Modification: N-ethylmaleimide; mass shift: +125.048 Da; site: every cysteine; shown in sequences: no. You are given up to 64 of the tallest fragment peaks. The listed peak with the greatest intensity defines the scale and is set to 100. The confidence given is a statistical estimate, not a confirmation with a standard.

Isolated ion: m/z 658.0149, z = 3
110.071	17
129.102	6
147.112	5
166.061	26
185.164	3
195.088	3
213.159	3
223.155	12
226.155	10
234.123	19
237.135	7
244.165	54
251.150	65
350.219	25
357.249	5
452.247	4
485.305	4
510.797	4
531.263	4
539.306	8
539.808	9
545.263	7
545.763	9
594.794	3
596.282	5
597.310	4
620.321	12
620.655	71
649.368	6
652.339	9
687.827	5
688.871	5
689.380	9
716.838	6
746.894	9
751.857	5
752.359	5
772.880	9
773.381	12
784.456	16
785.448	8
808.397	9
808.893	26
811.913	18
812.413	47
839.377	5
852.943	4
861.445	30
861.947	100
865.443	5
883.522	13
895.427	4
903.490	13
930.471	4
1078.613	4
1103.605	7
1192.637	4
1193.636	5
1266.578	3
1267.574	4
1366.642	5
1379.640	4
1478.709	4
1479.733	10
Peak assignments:
110.071  H immonium
129.102  y1-H2O
147.112  y1
195.088  internal GH
223.155  a2
226.155  y2-H2O
237.135  internal HV
244.165  y2
251.150  b2
350.219  b3
357.249  y3
485.305  y5
510.797  y10(2+)
539.306  y11(2+)
539.808  y11(2+) isotope
545.263  b10(2+)
594.794  b11(2+)
596.282  b5
620.321  y18(3+)
652.339  p-NH3(3+)
687.827  b13(2+)
688.871  y14(2+)
772.880  b15(2+)
773.381  b15(2+) isotope
784.456  y8
808.397  b16(2+)
811.913  y16(2+)
852.943  y17-NH3(2+)
861.445  y17(2+)
883.522  y9
895.427  b8
1192.637  y12
1193.636  y12 isotope
Ranking:
1) IHVMDLADGHVDALGALPK	99%
PTMs: none
Monoisotopic mass: 1971.0248 Da
Mass error: -1.0 ppm
Backbone bonds with an ion: 15 of 18
Neutral mass: 1971.023 Da
Specificity: one end was not made by the enzyme

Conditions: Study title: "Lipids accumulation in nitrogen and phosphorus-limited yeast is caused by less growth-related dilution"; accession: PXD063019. Organisms in this study: Yarrowia lipolytica and Rhodotorula toruloides. Experimental condition: strain: IFO0880; material: cells; method: label-free data-dependent acquisition, Orbitrap Fusion Lumos. Digestion of the proteins employed trypsin. How were the ions fragmented? By HCD.